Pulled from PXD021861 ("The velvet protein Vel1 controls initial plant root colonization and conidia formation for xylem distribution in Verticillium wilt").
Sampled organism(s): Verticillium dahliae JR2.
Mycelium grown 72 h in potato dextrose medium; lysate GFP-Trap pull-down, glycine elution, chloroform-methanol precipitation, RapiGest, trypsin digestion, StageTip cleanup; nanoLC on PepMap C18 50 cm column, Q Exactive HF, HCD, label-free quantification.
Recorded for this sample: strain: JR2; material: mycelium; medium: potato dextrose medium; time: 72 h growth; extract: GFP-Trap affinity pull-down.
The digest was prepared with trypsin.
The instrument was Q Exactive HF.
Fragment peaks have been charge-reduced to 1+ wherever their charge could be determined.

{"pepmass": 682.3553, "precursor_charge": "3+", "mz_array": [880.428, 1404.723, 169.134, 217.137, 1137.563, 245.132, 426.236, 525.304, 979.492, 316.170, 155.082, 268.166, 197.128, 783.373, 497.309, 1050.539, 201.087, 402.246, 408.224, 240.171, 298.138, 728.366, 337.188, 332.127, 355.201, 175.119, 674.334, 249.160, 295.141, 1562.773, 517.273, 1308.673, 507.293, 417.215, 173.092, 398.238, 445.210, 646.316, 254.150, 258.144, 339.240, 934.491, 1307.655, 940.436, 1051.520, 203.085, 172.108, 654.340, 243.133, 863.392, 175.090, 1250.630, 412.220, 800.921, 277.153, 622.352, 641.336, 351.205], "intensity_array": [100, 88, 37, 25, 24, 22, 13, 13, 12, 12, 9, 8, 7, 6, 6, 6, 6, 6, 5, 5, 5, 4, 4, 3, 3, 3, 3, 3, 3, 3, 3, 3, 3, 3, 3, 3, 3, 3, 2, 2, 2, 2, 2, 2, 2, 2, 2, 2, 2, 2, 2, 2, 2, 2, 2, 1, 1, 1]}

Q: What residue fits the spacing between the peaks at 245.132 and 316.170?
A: Subtraction gives 71.038, which matches the residue mass of alanine (A) (71.037).

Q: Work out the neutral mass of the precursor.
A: Using (m/z − 1.00728) × 3, the mass is 2044.044 Da.

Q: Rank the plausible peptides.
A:
* LMAEPVPGISAVPHEDNLR, 0.99

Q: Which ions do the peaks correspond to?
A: 155.082 internal-PG | 169.134 internal-PV-CO | 173.092 internal-AE-CO | 175.090 internal-MA-CO | 175.119 y1 | 197.128 internal-PV | 201.087 internal-AE | 203.085 internal-MA | 217.137 a2 | 245.132 b2 | 254.150 internal-VPG | 258.144 internal-GIS | 268.166 internal-PGI | 298.138 internal-AEP | 316.170 b3 | 332.127 internal-MAE | 351.205 internal-PVPG | 402.246 y3 | 417.215 a4 | 426.236 internal-PGISA | 445.210 b4 | 517.273 y4 | 525.304 internal-PGISAV | 641.336 b6 | 646.316 y5 | 654.340 y12^2 | 783.373 y6 | 800.921 y15^2 | 863.392 y7-NH3 | 880.428 y7 | 979.492 y8 | 1050.539 y9 | 1137.563 y10 | 1307.655 y12 | 1404.723 y13

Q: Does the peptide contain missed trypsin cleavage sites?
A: The peptide contains none.

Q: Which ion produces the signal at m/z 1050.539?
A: The ion y9 gives the peak at m/z 1050.539; it corresponds to the last 9 residues (AVPHEDNLR), charge 1+.

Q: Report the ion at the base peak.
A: The ion y7 accounts for m/z 880.428: the last 7 residues (PHEDNLR), charge 1+.